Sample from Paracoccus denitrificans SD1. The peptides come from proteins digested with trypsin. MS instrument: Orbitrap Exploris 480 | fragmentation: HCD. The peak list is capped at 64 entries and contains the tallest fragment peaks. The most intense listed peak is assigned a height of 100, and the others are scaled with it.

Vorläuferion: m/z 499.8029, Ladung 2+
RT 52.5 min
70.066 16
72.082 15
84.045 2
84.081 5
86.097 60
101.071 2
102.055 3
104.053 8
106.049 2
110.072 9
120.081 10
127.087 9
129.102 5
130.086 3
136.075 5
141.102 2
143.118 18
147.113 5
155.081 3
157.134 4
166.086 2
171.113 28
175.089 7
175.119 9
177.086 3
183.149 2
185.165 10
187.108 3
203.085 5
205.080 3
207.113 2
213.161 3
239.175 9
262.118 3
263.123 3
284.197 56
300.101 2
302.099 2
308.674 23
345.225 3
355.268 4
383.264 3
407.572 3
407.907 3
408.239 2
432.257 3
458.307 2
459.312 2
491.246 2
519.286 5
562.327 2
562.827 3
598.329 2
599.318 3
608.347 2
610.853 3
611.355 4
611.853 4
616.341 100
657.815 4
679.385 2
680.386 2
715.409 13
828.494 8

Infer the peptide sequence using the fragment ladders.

Precursor m/z 499.8029 at 2+ works out to 997.591 Da neutral mass.

y series, reading in from the C-terminus, initial value water plus a proton (19.018):
y1 175.119: +156.101 = R
y3 345.225: +170.106 = a gap that may be A + V, or G + L/I (this step gives no order)
y4 432.257: +87.032 = S
y5 519.286: +87.029 = S
y6 616.341: +97.055 = P
y7 715.409: +99.068 = V
y8 828.494: +113.085 = L/I
From the end of the y ladder to the whole peptide (MH+): 170.10 = a gap that may be A + V, or G + L/I (this step gives no order)

b series (read from the N-terminus; start 1.007, a proton):
b2 171.113: +170.106 = a gap that may be A + V, or G + L/I (this step gives no order)
b3 284.197: +113.084 = L/I
b4 383.264: +99.067 = V

What the steps support is [170.106]LVPSS[170.106]R; they leave the rest open. L is written for L/I.

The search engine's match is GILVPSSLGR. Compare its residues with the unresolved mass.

The gap of 170.106 is GI, calculated 170.106.
The gap of 170.106 is LG, calculated 170.106.
Calculated mass 997.592 Da; observed 997.591 Da.

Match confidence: 0.99
Identified fragments: 616.341 = y6, 86.097 = immonium L/I, 284.197 = b3, 171.113 = b2, 308.674 = y6++, 143.118 = a2, 70.066 = immonium P, 72.082 = immonium V, 715.409 = y7, 185.165 = int(LV-CO), 175.119 = y1, 828.494 = y8, 519.286 = y5, 355.268 = a4, 213.161 = int(LV), 345.225 = y3, 599.318 = y6-NH3, 383.264 = b4, 432.257 = y4, 598.329 = y6-H2O